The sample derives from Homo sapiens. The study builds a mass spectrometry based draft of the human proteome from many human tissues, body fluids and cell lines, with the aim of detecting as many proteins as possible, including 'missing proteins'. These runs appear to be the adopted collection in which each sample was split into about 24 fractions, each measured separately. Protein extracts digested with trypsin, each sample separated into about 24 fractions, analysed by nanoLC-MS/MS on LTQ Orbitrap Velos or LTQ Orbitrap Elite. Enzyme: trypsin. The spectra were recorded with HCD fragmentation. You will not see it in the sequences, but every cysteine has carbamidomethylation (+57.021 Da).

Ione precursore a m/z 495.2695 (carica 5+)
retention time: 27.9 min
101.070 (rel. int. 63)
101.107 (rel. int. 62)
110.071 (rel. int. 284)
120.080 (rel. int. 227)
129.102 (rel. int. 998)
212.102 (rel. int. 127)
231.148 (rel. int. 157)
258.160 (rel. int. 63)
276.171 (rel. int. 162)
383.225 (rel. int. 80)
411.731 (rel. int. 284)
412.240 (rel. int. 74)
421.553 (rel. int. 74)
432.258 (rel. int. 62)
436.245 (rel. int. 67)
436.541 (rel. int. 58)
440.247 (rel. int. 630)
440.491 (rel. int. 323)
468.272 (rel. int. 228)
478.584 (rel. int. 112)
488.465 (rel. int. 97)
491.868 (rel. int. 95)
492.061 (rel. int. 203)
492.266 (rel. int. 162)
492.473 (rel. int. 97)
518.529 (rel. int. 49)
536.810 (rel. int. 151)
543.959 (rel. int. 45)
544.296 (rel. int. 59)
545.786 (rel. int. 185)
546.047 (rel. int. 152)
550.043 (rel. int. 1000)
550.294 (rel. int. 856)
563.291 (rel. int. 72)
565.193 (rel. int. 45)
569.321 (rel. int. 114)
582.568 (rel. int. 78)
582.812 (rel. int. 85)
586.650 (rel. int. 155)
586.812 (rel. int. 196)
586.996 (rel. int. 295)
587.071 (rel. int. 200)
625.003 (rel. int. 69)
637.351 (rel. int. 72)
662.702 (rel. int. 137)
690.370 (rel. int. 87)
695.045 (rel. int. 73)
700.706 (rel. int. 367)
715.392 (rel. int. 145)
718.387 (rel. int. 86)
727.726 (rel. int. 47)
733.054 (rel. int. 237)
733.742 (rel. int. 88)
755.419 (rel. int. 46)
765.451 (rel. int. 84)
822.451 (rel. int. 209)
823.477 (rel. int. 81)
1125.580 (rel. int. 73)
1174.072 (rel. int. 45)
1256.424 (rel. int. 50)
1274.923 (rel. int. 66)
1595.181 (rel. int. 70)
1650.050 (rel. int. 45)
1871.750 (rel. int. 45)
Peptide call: KFPNIDVRNSTQHLGPVHREK, 99%
Mods: none
Molecular formula: C108H174N36O31
Calculated monoisotopic mass: 2471.3146 Da
Fragment annotation:
imm(Q)	101.070
a1+	101.107
imm(H)	110.071
imm(F)	120.080
y1-H2O+	129.102
b2-H2O+	258.160
b2+	276.171
y6++	383.225
y7++	411.731
y3+	432.258
y8++	468.272
precursor-NH3^5	491.868
y9++	536.810
y4+	569.321
y15+++	586.650
y16+++	625.003
y17+++	662.702
y18+++	700.706
b6+	715.392
b19+++	733.054
y6+	765.451
y7+	822.451